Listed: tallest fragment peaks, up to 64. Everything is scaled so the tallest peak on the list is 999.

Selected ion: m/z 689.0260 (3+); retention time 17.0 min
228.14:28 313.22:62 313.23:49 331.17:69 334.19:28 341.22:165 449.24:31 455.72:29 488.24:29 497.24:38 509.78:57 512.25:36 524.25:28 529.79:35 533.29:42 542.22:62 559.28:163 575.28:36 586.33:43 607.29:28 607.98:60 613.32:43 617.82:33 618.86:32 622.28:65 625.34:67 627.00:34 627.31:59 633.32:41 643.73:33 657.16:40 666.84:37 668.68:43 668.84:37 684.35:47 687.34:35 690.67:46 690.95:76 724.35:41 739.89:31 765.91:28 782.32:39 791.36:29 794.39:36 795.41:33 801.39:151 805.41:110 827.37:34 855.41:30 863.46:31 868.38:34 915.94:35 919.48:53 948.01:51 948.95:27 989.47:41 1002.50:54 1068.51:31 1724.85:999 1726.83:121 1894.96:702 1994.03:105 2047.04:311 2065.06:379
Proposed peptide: AVGIN[Deamidated]GTTLHVSLNGAPEASR (moderate)
Peak assignments: b3 228.14 | a4 313.23 | b4 341.22 | y5 559.28 | y7 687.34 | y8 801.39 | y16++ 805.41 | y18++ 919.48 | y17 1724.85 | y19 1894.96 | y20 1994.03 | precursor 2065.06

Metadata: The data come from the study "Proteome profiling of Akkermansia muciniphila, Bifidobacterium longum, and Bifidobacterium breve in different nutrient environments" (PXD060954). The sample material stems from Akkermansia muciniphila ATCC BAA-835. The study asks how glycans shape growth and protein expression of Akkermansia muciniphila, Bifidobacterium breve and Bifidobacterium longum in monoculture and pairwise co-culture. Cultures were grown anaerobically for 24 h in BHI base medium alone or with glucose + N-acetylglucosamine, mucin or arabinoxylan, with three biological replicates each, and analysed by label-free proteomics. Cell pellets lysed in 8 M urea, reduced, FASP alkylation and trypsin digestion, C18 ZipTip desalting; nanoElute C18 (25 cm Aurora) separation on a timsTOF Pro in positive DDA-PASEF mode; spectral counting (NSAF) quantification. The sample: strain: ATCC BAA-835; treatment: monoculture; medium: BHI base medium; material: cell pellet; time: 24 h. Digestion of the proteins employed trypsin. Spectra were acquired on timsTOF Pro.